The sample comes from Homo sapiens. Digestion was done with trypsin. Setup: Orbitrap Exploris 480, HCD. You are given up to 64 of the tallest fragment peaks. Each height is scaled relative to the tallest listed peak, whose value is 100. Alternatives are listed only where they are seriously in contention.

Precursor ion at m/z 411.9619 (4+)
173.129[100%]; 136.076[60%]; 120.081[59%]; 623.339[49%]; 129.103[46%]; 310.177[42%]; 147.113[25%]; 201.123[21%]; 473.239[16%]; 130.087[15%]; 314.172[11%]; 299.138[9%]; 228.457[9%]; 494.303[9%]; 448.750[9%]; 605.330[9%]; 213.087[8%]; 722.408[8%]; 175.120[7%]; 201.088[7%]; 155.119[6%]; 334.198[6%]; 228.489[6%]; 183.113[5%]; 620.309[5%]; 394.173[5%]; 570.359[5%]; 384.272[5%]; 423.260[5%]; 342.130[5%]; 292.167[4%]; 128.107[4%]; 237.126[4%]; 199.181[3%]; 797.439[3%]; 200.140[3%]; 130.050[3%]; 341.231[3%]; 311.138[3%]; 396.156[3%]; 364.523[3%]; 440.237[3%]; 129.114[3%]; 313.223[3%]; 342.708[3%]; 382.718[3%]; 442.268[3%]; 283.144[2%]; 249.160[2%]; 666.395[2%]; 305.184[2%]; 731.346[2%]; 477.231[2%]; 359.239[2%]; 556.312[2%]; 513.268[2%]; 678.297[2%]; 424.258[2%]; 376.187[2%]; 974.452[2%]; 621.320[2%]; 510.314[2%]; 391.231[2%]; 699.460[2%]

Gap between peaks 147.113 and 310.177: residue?
Measured gap 163.064 versus residue mass 163.063: a match to tyrosine (Y).

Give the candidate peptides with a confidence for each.
KALEKNPDEFYYK, probability 0.99

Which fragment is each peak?
mz,ion
120.081,imm. F
129.103,y1-H2O
130.087,y1-NH3
136.076,imm. Y
147.113,y1
183.113,b2-NH3
200.140,b2
213.087,internal-PD
237.126,y3++
283.144,internal-FY-CO
292.167,y2-H2O
310.177,y2
311.138,internal-FY
313.223,b3
314.172,internal-ALE
334.198,b6-NH3++
342.130,internal-PDE
342.708,b6++
382.718,b7-NH3++
391.231,b7++
424.258,b4-H2O
440.237,b8-NH3++
442.268,b4
448.750,b8++
473.239,y3
513.268,b9++
570.359,b5
620.309,y4
666.395,b6-H2O
731.346,y5-H2O

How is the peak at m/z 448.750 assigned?
m/z 448.750 represents b8++, namely the first 8 residues (KALEKNPD), charge 2+.

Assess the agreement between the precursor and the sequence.
Expected m/z 411.9622; deviation -0.6 ppm.

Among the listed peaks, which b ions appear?
b2, b3, b4, b5, b6, b7, b8 and b9.